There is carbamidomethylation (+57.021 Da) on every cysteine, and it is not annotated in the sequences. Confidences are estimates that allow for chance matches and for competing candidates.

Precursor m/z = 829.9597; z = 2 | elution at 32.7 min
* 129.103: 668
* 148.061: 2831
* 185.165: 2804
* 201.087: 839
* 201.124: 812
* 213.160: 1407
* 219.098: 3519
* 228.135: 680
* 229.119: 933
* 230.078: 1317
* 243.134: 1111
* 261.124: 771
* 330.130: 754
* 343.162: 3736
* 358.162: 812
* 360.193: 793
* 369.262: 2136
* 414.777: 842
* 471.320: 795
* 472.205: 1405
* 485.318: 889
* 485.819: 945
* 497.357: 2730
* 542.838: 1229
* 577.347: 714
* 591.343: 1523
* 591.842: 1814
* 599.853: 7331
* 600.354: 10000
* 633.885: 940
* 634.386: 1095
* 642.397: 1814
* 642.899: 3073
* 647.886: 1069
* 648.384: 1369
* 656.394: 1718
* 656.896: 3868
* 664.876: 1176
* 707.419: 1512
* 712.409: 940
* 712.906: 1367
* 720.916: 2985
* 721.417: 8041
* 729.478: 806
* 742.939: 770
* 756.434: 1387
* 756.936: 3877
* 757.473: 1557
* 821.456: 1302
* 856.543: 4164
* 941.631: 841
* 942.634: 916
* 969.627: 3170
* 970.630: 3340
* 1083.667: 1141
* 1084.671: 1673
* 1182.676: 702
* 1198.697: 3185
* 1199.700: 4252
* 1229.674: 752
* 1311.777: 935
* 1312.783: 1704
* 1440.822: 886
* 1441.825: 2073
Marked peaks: y1 (148.06), y2 (219.10), b2 (213.16), b3 (369.26), b4 (497.36), b6 (757.47), b7 (856.54), b8 (969.63), b8 2+ (485.32), b9 (1083.67), b10 (1198.70), b10 2+ (599.85), b11 (1311.78), b11 2+ (656.39), b12 (1440.82), b12 2+ (720.92), b13 2+ (756.43), y2-H2O (201.09), y3-H2O (330.13), b10-NH3 2+ (591.34), b11-NH3 2+ (647.89), b12-NH3 2+ (712.41), a2 (185.17), a6 (729.48), a8 (941.63), int DL-CO (201.12), int LN (228.14), int DL (229.12), int ND (230.08), int LE (243.13), int PY (261.12), int LND (343.16), int DLE (358.16), int PYV (360.19), int NDLE (472.21), b8 2+ M+1 (485.82), b10-NH3 2+ M+1 (591.84), b10 2+ M+1 (600.35), b11-NH3 2+ M+1 (648.38), b12-NH3 2+ M+1 (712.91), a8 M+1 (942.63), b8 M+1 (970.63), b10 M+1 (1199.70)
Top hit: LVRKPYVLNDLEAE, near certain, 99%
Modifications: none
Calculated mass: 1657.9039 Da
Precursor mass error: +0.6 ppm
Matched intensity: 69%
Cleavages seen: 11 of 13
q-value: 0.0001
Source protein: Nucleolar protein 16 (NOP16, Q9Y3C1)
Location: 87-100
Protein's organism: Homo sapiens
Precursor neutral mass: 1657.905 Da
Order not fixed by the main ion series: L1-V2, P5-Y6

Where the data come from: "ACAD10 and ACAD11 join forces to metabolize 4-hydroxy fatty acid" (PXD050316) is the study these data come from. Material from Homo sapiens was analysed. Experimental condition: material: cell lysate affinity pull-down; extract: anti-HA pull-down. Protease: Glu-C. The measurements used Orbitrap Fusion Lumos as the mass spectrometer and HCD for fragmentation.